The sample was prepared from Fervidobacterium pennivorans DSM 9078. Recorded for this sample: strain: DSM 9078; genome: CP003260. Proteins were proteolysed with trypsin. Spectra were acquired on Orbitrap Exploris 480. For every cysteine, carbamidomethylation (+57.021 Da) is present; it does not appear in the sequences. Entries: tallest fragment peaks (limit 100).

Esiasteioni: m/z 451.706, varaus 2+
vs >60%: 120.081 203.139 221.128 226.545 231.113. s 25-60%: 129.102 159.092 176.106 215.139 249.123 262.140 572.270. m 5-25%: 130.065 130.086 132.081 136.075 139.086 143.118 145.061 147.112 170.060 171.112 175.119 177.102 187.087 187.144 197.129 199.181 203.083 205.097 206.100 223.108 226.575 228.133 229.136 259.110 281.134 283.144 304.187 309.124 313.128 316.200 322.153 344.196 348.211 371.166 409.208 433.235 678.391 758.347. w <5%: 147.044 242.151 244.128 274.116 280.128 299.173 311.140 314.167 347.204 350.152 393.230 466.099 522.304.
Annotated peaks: 120.081 = immonium F; 129.102 = y1-18; 130.086 = y1-17; 136.075 = immonium Y; 145.061 = b2; 147.112 = y1; 159.092 = immonium W; 244.128 = y2-18; 262.140 = y2; 313.128 = b3-18; 371.166 = y5-17^2; 409.208 = y3; 572.270 = y4; 758.347 = y5
Shortlist:
* GSWYFDK 0.99
PTMs: none
Molecular formula: C44H55N9O12
Calculated monoisotopic mass: 901.3970 Da
Explained intensity: 29%
Bonds covered: 5 of 6
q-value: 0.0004
Source protein: ABC-type sugar transport system, periplasmic component (Ferpe_1216, H9UCR1)
Taxon: Fervidobacterium pennivorans
Precursor neutral mass: 901.397 Da
Order taken from the database: G1-S2